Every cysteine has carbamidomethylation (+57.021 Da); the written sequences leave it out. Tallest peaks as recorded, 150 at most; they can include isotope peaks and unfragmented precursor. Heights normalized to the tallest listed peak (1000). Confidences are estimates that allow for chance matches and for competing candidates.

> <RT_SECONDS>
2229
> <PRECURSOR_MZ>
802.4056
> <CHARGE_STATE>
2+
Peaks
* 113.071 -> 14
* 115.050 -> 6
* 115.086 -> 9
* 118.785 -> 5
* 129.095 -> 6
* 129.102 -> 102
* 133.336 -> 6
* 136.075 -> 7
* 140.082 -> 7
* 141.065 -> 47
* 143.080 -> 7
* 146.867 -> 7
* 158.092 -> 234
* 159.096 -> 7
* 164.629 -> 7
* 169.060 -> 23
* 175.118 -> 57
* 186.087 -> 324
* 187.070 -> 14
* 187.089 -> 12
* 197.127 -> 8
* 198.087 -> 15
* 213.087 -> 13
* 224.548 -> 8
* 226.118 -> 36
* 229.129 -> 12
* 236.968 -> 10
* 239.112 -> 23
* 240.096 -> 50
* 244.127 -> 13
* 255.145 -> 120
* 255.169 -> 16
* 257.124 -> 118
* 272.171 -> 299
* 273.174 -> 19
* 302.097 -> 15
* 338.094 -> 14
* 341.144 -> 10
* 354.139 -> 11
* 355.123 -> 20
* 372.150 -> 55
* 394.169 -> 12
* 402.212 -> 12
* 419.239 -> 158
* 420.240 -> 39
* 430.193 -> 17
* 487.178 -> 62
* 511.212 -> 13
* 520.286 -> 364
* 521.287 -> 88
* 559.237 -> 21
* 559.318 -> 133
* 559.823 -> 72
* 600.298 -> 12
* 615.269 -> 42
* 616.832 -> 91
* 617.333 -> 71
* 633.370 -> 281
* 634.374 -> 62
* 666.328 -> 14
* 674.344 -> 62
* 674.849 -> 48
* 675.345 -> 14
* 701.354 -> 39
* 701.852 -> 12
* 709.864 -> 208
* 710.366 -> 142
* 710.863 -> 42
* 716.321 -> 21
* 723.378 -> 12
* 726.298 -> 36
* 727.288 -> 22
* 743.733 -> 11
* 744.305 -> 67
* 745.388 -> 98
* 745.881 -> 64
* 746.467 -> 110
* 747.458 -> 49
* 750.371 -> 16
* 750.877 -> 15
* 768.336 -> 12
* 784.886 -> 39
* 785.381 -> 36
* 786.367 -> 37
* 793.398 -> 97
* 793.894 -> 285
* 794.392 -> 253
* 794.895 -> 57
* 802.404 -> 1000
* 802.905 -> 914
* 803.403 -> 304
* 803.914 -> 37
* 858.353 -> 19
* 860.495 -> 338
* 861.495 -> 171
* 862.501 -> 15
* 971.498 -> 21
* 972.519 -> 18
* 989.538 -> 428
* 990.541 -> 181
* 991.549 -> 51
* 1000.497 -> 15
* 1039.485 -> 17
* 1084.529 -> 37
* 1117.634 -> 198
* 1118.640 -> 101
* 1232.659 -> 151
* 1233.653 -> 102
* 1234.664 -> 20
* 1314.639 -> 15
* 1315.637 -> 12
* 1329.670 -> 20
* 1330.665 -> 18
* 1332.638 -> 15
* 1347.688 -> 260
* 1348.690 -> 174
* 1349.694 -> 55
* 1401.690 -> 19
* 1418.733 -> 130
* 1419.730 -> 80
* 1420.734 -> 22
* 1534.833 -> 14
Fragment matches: 175.12: y1 | 272.17: y2 | 419.24: y3 | 520.29: y4 | 633.37: y5 | 860.50: y7 | 989.54: y8 | 1117.63: y9 | 559.32: y9++ | 1232.66: y10 | 616.83: y10++ | 1347.69: y11 | 674.34: y11++ | 1418.73: y12 | 709.86: y12++ | 745.39: y13++ | 186.09: b2 | 257.12: b3 | 372.15: b4 | 487.18: b5 | 615.27: b6 | 744.31: b7 | 858.35: b8 | 1084.53: b10 | 1332.64: b12 | 255.15: y2-NH3 | 402.21: y3-NH3 | 972.52: y8-NH3 | 1329.67: y11-H2O | 1401.69: y12-NH3 | 701.35: y12-NH3++ | 169.06: b2-NH3 | 239.11: b3-H2O | 240.10: b3-NH3 | 354.14: b4-H2O | 355.12: b4-NH3 | 726.30: b7-H2O | 727.29: b7-NH3 | 1314.64: b12-H2O | 158.09: a2 | 229.13: a3 | 716.32: a7 | 793.40: p-H2O++ | 793.89: p-NH3++ | 802.40: p++ | 115.09: int(AA-CO) | 143.08: int(AA) | 187.07: int(AD) | 244.13: int(DK) | 302.10: int(ADD) | 430.19: int(ADDK) | 159.10: a2 isotope | 187.09: b2 isotope | 273.17: y2 isotope | 420.24: y3 isotope | 521.29: y4 isotope | 559.82: y9++ isotope | 617.33: y10++ isotope | 634.37: y5 isotope | 674.85: y11++ isotope | 675.35: y11++ 2nd isotope | 701.85: y12-NH3++ isotope | 710.37: y12++ isotope | 710.86: y12++ 2nd isotope | 794.39: p-NH3++ isotope | 794.90: p-NH3++ 2nd isotope | 802.91: p++ isotope | 803.40: p++ 2nd isotope | 861.50: y7 isotope | 862.50: y7 2nd isotope | 990.54: y8 isotope | 991.55: y8 2nd isotope | 1118.64: y9 isotope | 1233.65: y10 isotope | 1234.66: y10 2nd isotope | 1315.64: b12-H2O isotope | 1330.67: y11-H2O isotope | 1348.69: y11 isotope | 1349.69: y11 2nd isotope | 1419.73: y12 isotope | 1420.73: y12 2nd isotope
Ranked matches:
#1 NAADDKENLITFPR [0.99]
Formula: C69H110N20O24 | Precursor error: -2.2 ppm | Matched intensity: 91% | Cleavages seen: 13 of 13 | Protein match: Acetyl-coenzyme A thioesterase (ACOT12, Q8WYK0) | Residues: 289-302 | Species: Homo sapiens | Neutral mass: 1602.797 Da

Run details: In terms of species, the sample is from Homo sapiens. Method used for fragmentation: HCD.